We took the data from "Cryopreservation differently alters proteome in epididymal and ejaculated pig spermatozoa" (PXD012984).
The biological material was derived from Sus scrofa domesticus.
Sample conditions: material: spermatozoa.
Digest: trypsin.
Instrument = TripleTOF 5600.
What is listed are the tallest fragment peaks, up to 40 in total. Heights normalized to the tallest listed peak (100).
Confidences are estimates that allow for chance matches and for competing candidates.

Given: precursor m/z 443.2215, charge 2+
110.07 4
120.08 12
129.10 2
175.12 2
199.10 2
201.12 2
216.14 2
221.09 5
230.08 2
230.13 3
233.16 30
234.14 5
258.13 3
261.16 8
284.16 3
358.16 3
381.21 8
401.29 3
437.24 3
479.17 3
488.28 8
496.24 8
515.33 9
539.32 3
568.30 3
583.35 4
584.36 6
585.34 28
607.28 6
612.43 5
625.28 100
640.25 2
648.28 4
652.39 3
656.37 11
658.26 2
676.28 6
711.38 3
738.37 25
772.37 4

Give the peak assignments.
120.08: imm(F), 129.10: y1-H2O, 233.16: a2, 234.14: y2, 261.16: b2, 381.21: y3, 479.17: EDFS internal, 496.24: y4, 607.28: y5-H2O, 625.28: y5, 738.37: y6

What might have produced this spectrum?
* FIEDFSK, probability 99%